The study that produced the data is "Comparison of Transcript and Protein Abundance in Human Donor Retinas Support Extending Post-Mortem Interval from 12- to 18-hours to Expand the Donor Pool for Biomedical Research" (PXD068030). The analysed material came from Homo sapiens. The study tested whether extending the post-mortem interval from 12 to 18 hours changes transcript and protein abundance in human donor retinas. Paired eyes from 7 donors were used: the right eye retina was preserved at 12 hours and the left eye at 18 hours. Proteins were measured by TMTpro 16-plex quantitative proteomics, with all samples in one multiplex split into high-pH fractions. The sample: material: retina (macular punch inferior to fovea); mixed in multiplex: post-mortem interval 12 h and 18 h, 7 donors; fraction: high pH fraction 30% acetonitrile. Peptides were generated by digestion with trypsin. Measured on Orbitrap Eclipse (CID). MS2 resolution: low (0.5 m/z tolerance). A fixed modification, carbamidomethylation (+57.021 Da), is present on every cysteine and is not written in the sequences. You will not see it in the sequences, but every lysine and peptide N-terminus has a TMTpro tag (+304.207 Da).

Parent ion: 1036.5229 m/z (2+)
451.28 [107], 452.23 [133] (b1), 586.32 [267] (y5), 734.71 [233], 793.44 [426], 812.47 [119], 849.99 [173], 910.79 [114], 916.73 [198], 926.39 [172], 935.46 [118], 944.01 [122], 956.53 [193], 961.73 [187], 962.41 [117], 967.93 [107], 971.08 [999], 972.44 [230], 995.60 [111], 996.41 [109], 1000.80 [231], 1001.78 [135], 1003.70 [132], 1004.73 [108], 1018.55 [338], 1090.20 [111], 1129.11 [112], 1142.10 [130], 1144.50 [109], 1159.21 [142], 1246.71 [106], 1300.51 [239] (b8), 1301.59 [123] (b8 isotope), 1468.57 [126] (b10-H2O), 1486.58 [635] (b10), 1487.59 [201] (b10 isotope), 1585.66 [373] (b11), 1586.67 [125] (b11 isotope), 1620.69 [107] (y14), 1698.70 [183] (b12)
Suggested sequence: M(ox)PCAEDYLSVVLNQL [0.90]
Precursor error: +1.1 ppm
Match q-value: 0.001
From protein: Albumin (ALB, P02768)
Position in protein: 470-484
Observed mass: 2071.031 Da
Peptide ends: one end was not made by the enzyme
Order taken from the database: P2-L8, S9-V10, N13-L15